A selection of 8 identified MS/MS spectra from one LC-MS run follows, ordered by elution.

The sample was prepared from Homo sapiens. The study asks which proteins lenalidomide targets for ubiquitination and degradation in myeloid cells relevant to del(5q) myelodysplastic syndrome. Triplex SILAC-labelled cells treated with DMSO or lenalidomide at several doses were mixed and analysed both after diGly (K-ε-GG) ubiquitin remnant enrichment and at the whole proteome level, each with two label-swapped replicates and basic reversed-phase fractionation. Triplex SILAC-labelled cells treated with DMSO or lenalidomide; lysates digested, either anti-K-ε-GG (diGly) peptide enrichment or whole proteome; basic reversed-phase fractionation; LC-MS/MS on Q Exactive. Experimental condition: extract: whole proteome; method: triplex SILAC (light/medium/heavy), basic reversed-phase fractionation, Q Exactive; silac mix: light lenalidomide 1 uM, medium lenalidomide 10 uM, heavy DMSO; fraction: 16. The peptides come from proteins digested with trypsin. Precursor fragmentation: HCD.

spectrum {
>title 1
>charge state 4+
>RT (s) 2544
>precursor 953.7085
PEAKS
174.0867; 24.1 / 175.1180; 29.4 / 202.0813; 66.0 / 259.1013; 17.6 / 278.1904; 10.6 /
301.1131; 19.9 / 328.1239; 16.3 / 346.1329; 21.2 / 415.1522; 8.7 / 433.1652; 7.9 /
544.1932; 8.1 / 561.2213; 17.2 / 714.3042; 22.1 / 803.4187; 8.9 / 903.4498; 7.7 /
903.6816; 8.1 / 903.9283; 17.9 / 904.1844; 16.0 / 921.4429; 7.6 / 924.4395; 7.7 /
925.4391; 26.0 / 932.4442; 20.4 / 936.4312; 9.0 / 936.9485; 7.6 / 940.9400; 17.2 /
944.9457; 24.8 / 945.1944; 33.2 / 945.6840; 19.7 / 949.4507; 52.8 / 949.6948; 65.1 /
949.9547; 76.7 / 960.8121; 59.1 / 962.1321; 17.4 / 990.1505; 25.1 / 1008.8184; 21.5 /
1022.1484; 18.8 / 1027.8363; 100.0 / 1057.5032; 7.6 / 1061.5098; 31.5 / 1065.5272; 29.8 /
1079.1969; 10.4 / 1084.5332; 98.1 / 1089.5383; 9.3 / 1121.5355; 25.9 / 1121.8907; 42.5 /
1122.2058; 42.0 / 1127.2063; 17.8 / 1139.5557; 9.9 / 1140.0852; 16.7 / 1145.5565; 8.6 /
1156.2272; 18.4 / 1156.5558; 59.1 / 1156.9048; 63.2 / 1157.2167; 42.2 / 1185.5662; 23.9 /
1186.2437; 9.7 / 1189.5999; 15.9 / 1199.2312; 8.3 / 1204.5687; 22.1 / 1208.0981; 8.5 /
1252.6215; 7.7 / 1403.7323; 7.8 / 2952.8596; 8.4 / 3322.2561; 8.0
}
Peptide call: NSGSSQGLGGSPGSHSHTTMANKVETLKEEEEELKR [fairly high, 90%]
Molecular formula: C155H255N49O61S
Assignments: 175.1180 -> y1, 803.4187 -> y6, 1061.5098 -> y8, 1189.5999 -> y9, 1403.7323 -> y11, 1139.5557 -> y19^2+, 1208.0981 -> y20^2+, 960.8121 -> y25^3+, 1008.8184 -> y27^3+, 1027.8363 -> y28^3+, 1065.5272 -> y29^3+, 1084.5332 -> y30^3+, 1127.2063 -> y31^3+, 1156.2272 -> y32^3+, 202.0813 -> b2, 259.1013 -> b3, 346.1329 -> b4, 433.1652 -> b5, 561.2213 -> b6, 328.1239 -> b4-H2O, 415.1522 -> b5-H2O, 544.1932 -> b6-NH3, 714.3042 -> b8-NH3, 174.0867 -> a2, 949.4507 -> parent-NH3^4+, 949.6948 -> parent-NH3^4+ isotope, 1156.5558 -> y32^3+ isotope

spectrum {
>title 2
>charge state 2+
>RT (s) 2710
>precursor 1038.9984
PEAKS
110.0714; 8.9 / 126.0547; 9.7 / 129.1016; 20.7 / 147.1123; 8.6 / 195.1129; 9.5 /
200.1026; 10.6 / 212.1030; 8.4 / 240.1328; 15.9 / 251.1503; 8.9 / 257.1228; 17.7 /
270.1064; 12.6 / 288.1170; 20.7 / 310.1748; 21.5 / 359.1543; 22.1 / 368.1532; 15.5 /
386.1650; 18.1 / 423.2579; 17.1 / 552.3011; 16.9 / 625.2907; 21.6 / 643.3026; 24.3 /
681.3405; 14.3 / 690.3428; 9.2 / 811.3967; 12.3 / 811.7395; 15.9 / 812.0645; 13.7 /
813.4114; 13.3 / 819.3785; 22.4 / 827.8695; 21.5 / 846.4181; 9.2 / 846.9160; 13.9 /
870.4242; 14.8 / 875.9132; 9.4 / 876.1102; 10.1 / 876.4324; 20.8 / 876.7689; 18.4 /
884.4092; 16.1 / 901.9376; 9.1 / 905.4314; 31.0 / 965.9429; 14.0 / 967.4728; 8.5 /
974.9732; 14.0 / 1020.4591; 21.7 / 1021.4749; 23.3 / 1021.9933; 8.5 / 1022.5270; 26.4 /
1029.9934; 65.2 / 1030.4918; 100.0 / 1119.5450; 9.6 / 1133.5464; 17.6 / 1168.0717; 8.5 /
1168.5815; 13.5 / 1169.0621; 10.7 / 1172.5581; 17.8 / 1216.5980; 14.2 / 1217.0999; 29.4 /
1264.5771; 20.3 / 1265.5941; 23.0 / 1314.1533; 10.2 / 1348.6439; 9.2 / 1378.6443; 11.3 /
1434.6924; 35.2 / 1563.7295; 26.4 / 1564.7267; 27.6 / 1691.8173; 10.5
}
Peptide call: EGAQKEGLMLDSHEELYK [high, 99%]
Molecular formula: C89H141N23O32S
Taxon: Homo sapiens
Assignments: 147.1123 -> y1, 310.1748 -> y2, 423.2579 -> y3, 552.3011 -> y4, 681.3405 -> y5, 905.4314 -> y7, 1020.4591 -> y8, 1133.5464 -> y9, 1264.5771 -> y10, 1434.6924 -> y12, 1563.7295 -> y13, 1691.8173 -> y14, 846.4181 -> y14^2+, 386.1650 -> b4, 643.3026 -> b6, 813.4114 -> b8, 1172.5581 -> b11, 827.8695 -> b15^2+, 884.4092 -> b16^2+, 965.9429 -> b17^2+, 129.1016 -> y1-H2O, 901.9376 -> y15-NH3^2+, 368.1532 -> b4-H2O, 625.2907 -> b6-H2O, 1378.6443 -> b13-H2O, 1029.9934 -> parent-H2O^2+, 1030.4918 -> parent-NH3^2+, 200.1026 -> int(AQ), 257.1228 -> int(GAQ), 110.0714 -> imm(H), 846.9160 -> y14^2+ isotope, 1564.7267 -> y13 isotope

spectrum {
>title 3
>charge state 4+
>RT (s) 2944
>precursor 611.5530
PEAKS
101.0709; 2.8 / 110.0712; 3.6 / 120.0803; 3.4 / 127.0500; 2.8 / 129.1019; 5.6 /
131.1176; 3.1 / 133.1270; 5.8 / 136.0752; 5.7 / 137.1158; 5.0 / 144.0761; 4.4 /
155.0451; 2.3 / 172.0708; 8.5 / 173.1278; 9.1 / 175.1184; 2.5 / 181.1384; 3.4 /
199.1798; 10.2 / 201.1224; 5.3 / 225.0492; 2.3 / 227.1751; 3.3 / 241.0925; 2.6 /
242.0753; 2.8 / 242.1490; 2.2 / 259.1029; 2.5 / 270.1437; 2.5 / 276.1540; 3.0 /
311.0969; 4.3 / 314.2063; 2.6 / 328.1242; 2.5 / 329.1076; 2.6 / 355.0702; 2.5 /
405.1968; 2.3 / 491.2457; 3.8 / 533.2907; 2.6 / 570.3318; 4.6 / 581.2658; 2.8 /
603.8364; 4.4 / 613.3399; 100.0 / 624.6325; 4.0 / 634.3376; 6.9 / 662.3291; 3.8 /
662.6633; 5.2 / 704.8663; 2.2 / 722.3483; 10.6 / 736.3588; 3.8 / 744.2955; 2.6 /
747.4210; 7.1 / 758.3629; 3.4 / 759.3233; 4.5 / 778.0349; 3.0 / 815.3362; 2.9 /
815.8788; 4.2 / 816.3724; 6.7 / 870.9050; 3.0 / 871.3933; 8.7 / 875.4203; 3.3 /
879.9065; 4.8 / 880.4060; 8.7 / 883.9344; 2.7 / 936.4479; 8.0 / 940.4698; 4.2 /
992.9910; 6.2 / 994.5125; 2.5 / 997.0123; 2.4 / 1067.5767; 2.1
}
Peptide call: NGSSILIQDSHDDNSLLTKEEK [high, 99%]
Molecular formula: C101H167N29O41
Taxon: Homo sapiens
Assignments: 276.1540 -> y2, 405.1968 -> y3, 533.2907 -> y4, 634.3376 -> y5, 747.4210 -> y6, 758.3629 -> y13^2+, 815.8788 -> y14^2+, 879.9065 -> y15^2+, 936.4479 -> y16^2+, 624.6325 -> y16^3+, 992.9910 -> y17^2+, 662.3291 -> y17^3+, 172.0708 -> b2, 259.1029 -> b3, 129.1019 -> y1-H2O, 870.9050 -> y15-H2O^2+, 871.3933 -> y15-NH3^2+, 155.0451 -> b2-NH3, 241.0925 -> b3-H2O, 242.0753 -> b3-NH3, 328.1242 -> b4-H2O, 329.1076 -> b4-NH3, 144.0761 -> a2, 314.2063 -> int(SIL), 101.0709 -> imm(Q), 110.0712 -> imm(H), 662.6633 -> y17^3+ isotope, 880.4060 -> y15^2+ isotope

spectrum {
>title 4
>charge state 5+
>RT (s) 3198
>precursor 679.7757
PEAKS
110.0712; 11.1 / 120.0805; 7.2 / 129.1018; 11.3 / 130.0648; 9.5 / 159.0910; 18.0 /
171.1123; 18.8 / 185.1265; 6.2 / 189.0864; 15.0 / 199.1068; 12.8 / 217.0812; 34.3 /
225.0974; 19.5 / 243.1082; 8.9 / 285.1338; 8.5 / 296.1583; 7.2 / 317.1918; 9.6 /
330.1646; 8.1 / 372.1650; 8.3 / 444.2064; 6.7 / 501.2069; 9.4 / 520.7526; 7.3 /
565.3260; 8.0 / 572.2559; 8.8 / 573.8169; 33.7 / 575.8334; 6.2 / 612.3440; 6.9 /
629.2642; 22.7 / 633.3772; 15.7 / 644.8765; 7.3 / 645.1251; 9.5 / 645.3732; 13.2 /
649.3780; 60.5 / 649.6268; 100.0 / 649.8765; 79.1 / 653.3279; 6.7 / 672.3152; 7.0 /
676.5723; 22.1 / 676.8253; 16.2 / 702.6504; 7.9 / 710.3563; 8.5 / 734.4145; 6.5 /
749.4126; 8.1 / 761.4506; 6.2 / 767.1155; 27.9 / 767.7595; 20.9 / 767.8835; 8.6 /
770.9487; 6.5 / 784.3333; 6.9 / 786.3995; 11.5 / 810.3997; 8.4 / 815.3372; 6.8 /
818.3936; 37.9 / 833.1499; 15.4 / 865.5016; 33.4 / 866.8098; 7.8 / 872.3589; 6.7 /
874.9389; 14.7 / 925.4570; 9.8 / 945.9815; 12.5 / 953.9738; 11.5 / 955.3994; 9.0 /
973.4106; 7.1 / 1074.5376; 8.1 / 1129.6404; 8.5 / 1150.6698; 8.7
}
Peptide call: SEINQQTPPTPTPRPPLPVKSPAVLHLQHSK [fairly high, 90%]
Molecular formula: C152H248N44O44
Taxon: Homo sapiens
Assignments: 612.3440 -> y5, 1129.6404 -> y10, 565.3260 -> y10^2+, 770.9487 -> y14^2+, 767.1155 -> y21^3+, 833.1499 -> y23^3+, 865.5016 -> y24^3+, 217.0812 -> b2, 330.1646 -> b3, 444.2064 -> b4, 129.1018 -> y1-H2O, 189.0864 -> a2, 110.0712 -> imm(H)

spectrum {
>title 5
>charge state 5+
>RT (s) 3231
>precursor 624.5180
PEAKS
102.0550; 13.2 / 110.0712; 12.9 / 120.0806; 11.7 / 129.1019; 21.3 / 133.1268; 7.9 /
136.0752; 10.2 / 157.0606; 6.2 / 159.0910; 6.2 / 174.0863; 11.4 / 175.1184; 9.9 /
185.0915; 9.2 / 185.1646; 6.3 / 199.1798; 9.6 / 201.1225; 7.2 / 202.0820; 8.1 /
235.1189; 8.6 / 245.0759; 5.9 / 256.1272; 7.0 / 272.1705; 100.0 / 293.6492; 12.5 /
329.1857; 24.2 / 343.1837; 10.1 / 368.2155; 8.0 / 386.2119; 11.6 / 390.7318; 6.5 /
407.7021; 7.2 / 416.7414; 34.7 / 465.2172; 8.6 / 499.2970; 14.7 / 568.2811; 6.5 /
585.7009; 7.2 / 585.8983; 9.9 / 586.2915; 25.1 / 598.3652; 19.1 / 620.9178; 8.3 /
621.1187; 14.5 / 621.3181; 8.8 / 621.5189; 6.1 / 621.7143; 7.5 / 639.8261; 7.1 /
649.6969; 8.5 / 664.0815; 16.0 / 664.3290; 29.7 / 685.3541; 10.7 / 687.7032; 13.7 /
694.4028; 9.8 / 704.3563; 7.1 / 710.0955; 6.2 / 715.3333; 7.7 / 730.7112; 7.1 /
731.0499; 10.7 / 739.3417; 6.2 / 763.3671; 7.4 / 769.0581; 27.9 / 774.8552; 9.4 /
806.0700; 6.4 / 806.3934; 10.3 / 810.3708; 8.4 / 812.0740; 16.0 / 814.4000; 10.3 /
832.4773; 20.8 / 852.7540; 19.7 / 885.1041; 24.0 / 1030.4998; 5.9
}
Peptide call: RKDADVEDEDTEEAKTLIVEPHVIPNR [fairly high, 90%]
Molecular formula: C132H216N38O49
Taxon: Homo sapiens
Assignments: 175.1184 -> y1, 386.2119 -> y3, 499.2970 -> y4, 598.3652 -> y5, 368.2155 -> y6^2+, 832.4773 -> y7, 416.7414 -> y7^2+, 694.4028 -> y12^2+, 687.7032 -> y18^3+, 730.7112 -> y19^3+, 769.0581 -> y20^3+, 812.0740 -> y21^3+, 586.2915 -> b5, 293.6492 -> b5^2+, 685.3541 -> b6, 343.1837 -> b6^2+, 814.4000 -> b7, 407.7021 -> b7^2+, 465.2172 -> b8^2+, 568.2811 -> b5-H2O, 620.9178 -> parent-H2O^5+, 102.0550 -> imm(E), 110.0712 -> imm(H), 621.1187 -> parent-H2O^5+ isotope, 621.3181 -> parent-H2O^5+ 2nd isotope, 621.5189 -> parent-H2O^5+ 3rd isotope, 731.0499 -> y19^3+ isotope

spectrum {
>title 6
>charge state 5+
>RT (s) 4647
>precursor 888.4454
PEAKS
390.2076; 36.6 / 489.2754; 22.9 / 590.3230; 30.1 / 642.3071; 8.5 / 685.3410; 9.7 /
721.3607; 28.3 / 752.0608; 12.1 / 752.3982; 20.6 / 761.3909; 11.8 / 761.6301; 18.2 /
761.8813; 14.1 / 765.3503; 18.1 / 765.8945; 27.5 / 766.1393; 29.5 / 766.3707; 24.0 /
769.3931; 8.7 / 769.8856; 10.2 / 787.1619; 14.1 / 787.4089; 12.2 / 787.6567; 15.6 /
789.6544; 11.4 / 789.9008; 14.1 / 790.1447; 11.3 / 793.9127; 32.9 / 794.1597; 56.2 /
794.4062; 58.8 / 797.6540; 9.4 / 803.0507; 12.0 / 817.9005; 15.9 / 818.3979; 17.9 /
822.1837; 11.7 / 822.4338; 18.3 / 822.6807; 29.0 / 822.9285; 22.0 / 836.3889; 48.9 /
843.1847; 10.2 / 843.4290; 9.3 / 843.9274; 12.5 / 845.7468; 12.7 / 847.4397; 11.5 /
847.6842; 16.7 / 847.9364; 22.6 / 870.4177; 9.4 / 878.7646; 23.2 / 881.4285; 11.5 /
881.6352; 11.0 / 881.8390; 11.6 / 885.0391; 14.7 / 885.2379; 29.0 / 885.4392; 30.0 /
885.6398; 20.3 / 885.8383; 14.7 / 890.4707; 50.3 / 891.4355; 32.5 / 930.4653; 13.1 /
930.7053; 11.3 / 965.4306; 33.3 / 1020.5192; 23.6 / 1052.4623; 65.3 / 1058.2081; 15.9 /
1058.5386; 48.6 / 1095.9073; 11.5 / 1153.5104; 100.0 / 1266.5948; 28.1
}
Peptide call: RQDLEVEVRDEQHQC(cam)SLGNLKVPLSQLLTSEDMTVSQR [fairly high, 90%]
Molecular formula: C184H309N57O66S2
Taxon: Homo sapiens
Assignments: 390.2076 -> y3, 489.2754 -> y4, 590.3230 -> y5, 721.3607 -> y6, 836.3889 -> y7, 965.4306 -> y8, 1052.4623 -> y9, 1153.5104 -> y10, 1266.5948 -> y11, 870.4177 -> b7, 685.3410 -> b11^2+, 817.9005 -> b13^2+, 765.3503 -> b19^3+, 803.0507 -> b20^3+, 845.7468 -> b21^3+, 878.7646 -> b22^3+, 1020.5192 -> b26^3+, 1058.2081 -> b27^3+, 1095.9073 -> b28^3+, 885.0391 -> parent-NH3^5+, 818.3979 -> b13^2+ isotope, 885.2379 -> parent-NH3^5+ isotope, 885.4392 -> parent-NH3^5+ 2nd isotope, 885.6398 -> parent-NH3^5+ 3rd isotope, 1058.5386 -> b27^3+ isotope

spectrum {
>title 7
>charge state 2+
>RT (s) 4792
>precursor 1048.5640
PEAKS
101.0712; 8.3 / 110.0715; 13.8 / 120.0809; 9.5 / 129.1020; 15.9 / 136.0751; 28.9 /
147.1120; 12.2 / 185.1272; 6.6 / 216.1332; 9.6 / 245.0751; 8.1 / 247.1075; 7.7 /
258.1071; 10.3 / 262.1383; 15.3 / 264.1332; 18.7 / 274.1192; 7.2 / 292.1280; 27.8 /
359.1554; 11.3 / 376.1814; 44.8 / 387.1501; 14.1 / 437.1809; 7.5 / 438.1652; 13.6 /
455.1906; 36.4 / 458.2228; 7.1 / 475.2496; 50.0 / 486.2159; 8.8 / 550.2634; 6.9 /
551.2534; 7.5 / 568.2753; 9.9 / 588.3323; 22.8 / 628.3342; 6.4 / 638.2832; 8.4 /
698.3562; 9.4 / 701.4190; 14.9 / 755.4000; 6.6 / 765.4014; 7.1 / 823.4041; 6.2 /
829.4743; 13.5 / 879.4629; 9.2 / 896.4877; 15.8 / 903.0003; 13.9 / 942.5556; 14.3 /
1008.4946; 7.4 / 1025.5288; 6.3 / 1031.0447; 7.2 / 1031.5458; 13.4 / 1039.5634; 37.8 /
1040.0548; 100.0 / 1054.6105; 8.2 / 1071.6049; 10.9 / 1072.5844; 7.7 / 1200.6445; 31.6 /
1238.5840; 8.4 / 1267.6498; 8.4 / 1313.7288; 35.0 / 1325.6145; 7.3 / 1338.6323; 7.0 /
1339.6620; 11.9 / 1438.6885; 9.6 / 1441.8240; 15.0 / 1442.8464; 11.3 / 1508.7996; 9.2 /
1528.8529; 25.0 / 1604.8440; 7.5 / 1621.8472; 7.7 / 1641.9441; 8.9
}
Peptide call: QYYLSKIEELQLIVNDK [high, 99%]
Molecular formula: C96H154N22O30
Taxon: Homo sapiens
Assignments: 147.1120 -> y1, 262.1383 -> y2, 376.1814 -> y3, 475.2496 -> y4, 588.3323 -> y5, 701.4190 -> y6, 829.4743 -> y7, 942.5556 -> y8, 1071.6049 -> y9, 1200.6445 -> y10, 1313.7288 -> y11, 1441.8240 -> y12, 1528.8529 -> y13, 1641.9441 -> y14, 903.0003 -> y15^2+, 292.1280 -> b2, 455.1906 -> b3, 568.2753 -> b4, 896.4877 -> b7, 1025.5288 -> b8, 1267.6498 -> b10, 698.3562 -> b11^2+, 1508.7996 -> b12, 129.1020 -> y1-H2O, 359.1554 -> y3-NH3, 458.2228 -> y4-NH3, 274.1192 -> b2-H2O, 437.1809 -> b3-H2O, 438.1652 -> b3-NH3, 550.2634 -> b4-H2O, 551.2534 -> b4-NH3, 638.2832 -> b5-NH3, 879.4629 -> b7-NH3, 1008.4946 -> b8-NH3, 1604.8440 -> b13-NH3, 101.0712 -> a1, 264.1332 -> a2, 1039.5634 -> parent-H2O^2+, 1040.0548 -> parent-NH3^2+, 216.1332 -> int(SK), 136.0751 -> imm(Y)

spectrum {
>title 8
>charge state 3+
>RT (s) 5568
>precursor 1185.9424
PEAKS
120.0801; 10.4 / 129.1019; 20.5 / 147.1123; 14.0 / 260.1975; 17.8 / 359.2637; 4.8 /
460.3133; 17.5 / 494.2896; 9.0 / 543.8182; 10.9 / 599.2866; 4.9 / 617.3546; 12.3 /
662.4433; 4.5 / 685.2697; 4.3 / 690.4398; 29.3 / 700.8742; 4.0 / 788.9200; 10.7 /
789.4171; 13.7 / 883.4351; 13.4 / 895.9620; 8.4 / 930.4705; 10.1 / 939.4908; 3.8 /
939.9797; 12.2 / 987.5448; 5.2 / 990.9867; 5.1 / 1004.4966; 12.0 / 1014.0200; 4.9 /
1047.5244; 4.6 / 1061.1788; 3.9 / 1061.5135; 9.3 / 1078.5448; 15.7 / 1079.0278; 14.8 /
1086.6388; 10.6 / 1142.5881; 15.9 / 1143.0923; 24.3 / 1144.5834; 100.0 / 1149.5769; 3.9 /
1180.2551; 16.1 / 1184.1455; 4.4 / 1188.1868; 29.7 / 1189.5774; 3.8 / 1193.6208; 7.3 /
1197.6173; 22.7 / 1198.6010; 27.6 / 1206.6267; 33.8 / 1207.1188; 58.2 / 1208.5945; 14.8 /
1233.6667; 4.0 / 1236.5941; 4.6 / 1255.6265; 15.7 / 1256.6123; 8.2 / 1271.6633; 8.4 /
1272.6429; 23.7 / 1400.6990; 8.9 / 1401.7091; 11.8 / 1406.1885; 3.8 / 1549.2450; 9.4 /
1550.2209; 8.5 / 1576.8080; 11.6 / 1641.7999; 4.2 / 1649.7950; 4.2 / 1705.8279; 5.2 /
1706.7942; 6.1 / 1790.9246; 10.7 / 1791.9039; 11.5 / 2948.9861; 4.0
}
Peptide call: RLHLGIPEAVFVEDVDSFMKQPGNETADTVLK [fairly high, 90%]
Molecular formula: C158H251N41O50S
Taxon: Homo sapiens
Assignments: 147.1123 -> y1, 260.1975 -> y2, 359.2637 -> y3, 460.3133 -> y4, 1047.5244 -> y10, 1144.5834 -> y11, 1272.6429 -> y12, 700.8742 -> y13^2+, 883.4351 -> y16^2+, 690.4398 -> b6, 494.2896 -> b9^2+, 1086.6388 -> b10, 543.8182 -> b10^2+, 617.3546 -> b11^2+, 788.9200 -> b14^2+, 1790.9246 -> b16, 895.9620 -> b16^2+, 939.4908 -> b17^2+, 1078.5448 -> b19^2+, 1142.5881 -> b20^2+, 1206.6267 -> b21^2+, 129.1019 -> y1-H2O, 1255.6265 -> y12-NH3, 930.4705 -> b17-H2O^2+, 1004.4966 -> b18-NH3^2+, 1197.6173 -> b21-H2O^2+, 662.4433 -> a6, 1180.2551 -> parent-NH3^3+, 120.0801 -> imm(F), 789.4171 -> b14^2+ isotope, 1143.0923 -> b20^2+ isotope, 1207.1188 -> b21^2+ isotope